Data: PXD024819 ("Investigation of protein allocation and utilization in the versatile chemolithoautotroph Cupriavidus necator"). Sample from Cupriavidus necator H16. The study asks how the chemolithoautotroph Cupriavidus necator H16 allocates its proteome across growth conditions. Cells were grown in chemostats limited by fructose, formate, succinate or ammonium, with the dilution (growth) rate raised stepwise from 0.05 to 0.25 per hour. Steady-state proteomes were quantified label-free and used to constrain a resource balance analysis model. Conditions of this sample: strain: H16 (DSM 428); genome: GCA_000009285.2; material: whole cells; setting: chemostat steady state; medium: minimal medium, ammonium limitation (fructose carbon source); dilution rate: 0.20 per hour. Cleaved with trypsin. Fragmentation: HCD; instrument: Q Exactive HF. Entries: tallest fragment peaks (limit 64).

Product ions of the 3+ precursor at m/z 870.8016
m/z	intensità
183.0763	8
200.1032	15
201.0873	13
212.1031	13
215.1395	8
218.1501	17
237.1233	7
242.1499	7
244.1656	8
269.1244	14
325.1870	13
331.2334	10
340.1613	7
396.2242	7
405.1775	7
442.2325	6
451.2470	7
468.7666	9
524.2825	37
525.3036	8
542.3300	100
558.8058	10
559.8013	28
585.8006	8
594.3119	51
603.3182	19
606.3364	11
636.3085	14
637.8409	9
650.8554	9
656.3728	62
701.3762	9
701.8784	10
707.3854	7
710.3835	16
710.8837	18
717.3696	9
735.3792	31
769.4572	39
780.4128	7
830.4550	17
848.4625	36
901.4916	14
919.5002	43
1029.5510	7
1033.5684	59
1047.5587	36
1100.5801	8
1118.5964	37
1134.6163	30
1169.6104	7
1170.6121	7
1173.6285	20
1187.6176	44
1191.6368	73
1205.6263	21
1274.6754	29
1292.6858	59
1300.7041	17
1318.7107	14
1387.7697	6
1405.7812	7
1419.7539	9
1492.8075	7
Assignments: 218.1501: y(2) | 331.2334: y(3) | 542.3300: y(5) | 656.3728: y(6) | 769.4572: y(7) | 1033.5684: y(9) | 1134.6163: y(10) | 1191.6368: y(11) | 1292.6858: y(12) | 1405.7812: y(13) | 1492.8075: y(14) | 201.0873: b(2) | 442.2325: b(4) | 636.3085: b(6) | 735.3792: b(7) | 848.4625: b(8) | 919.5002: b(9) | 1047.5587: b(10) | 524.2825: b(10)(2+) | 1118.5964: b(11) | 559.8013: b(11)(2+) | 1205.6263: b(12) | 603.3182: b(12)(2+) | 1318.7107: b(13) | 1419.7539: b(14) | 710.3835: b(14)(2+) | 525.3036: y(5)-NH3 | 558.8058: y(10)-H2O(2+) | 1173.6285: y(11)-H2O | 1274.6754: y(12)-H2O | 637.8409: y(12)-H2O(2+) | 1387.7697: y(13)-H2O | 183.0763: b(2)-H2O | 717.3696: b(7)-H2O | 830.4550: b(8)-H2O | 901.4916: b(9)-H2O | 451.2470: b(9)-H2O(2+) | 1029.5510: b(10)-H2O | 1100.5801: b(11)-H2O | 1187.6176: b(12)-H2O | 594.3119: b(12)-H2O(2+) | 1300.7041: b(13)-H2O | 650.8554: b(13)-H2O(2+) | 701.3762: b(14)-H2O(2+) | 780.4128: b(16)-H2O(2+) | 707.3854: a(7) | 200.1032: int AQ | 212.1031: int NP | 215.1395: int LT | 242.1499: int IQ | 325.1870: int LNP | 396.2242: int PNLA | 701.8784: b(14)-H2O(2+)+i | 710.8837: b(14)(2+)+i
Plausible peptides:
1. EAIQGHVLAQASLTGTYTLNPNLAK (confidence 99%)
Modified residues: none; Calculated mass: 2609.3813 Da; Matched intensity: 94%; Backbone bonds with an ion: 18 of 24; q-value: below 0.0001; Organism: Cupriavidus necator; Observed mass: 2609.383 Da